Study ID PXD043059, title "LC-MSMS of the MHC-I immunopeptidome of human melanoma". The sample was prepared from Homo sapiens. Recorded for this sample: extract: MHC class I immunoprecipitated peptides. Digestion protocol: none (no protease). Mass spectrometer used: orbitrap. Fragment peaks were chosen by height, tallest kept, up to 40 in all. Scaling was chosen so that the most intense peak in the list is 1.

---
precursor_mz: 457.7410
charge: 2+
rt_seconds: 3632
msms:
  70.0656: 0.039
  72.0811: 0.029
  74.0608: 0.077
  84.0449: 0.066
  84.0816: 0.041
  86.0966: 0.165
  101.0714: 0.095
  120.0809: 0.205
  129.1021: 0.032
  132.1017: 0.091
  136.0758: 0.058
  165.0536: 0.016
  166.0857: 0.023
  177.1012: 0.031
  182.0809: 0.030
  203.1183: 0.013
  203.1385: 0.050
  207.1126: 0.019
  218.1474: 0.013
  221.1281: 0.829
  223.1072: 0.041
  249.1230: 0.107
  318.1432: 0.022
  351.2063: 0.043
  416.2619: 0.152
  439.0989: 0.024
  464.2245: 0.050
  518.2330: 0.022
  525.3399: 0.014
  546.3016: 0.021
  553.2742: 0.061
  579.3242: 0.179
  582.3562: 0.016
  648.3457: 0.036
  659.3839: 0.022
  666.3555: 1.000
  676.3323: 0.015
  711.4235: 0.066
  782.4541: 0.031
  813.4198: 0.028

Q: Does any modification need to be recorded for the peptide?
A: The answer is no.

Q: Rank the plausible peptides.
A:
1. TFSYGRAL (firm)

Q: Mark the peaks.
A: 74.06 is a1 | 86.10 is L/I immonium | 120.08 is F immonium | 132.10 is y1 | 136.08 is Y immonium | 203.14 is y2 | 221.13 is a2 | 249.12 is b2 | 318.14 is b3-H2O | 416.26 is y4 | 464.22 is int(SYGR) | 579.32 is y5 | 648.35 is y6-H2O | 666.36 is y6 | 813.42 is y7

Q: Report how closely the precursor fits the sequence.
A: With a calculated m/z of 457.7402, the error comes to +1.8 ppm.

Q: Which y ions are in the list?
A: y1, y2, y4, y5, y6 and y7.

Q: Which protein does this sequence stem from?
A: Fructose-bisphosphate aldolase C (ALDOC, P09972), residues 299 to 306; it is shared, with other genes numbering 1.